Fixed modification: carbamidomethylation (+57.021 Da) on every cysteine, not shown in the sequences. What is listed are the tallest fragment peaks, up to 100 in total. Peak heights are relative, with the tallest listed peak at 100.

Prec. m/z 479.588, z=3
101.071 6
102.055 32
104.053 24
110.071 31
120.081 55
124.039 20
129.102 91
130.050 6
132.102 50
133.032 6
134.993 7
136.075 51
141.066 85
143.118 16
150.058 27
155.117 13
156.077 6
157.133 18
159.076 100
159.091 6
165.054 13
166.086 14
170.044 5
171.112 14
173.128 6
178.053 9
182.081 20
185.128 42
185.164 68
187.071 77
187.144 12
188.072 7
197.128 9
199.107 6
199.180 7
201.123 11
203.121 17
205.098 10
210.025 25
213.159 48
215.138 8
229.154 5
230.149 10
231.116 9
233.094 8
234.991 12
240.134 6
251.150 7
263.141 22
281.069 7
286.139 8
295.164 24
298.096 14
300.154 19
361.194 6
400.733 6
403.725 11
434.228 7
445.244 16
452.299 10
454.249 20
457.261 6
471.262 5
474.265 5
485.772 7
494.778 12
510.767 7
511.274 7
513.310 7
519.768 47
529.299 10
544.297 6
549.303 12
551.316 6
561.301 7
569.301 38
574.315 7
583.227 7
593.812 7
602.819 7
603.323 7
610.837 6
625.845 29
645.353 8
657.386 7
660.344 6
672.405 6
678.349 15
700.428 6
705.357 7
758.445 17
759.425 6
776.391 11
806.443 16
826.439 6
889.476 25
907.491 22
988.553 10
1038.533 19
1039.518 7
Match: GELVMTKESKALM (prob. 0.99)
Calculated mass: 1435.7415 Da; Intensity explained: 33%; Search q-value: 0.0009; Source protein: Trifunctional enzyme subunit alpha, mitochondrial (HADHA, P40939); Location: 328-340; Species: Homo sapiens; Measured neutral mass: 1435.742 Da; Residues the ladder does not order: G1-E2, S9-A11
Interpreted peaks:
imm(E)	102.055
imm(M)	104.053
y1	150.058
a2	159.076
b2	187.071
y2	263.141
b3	300.154
y7++	403.725
y4-NH3	445.244
y8++	454.249
y9-H2O++	510.767
y9++	519.768
y5	549.303
y10++	569.301
y11++	625.845
y6	678.349
y7	806.443
y8-H2O	889.476
y8	907.491
y9	1038.533

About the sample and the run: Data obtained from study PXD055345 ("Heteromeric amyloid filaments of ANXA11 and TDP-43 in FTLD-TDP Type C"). Derived from Homo sapiens. The sample: material: prefrontal cortex, sarkosyl-insoluble filament extract; clinical group: FTLD-TDP type C; extract: sarkosyl-insoluble, chymotrypsin digest; fraction: 3. The protease used was chymotrypsin. How were the spectra acquired? On Q Exactive Plus, using HCD.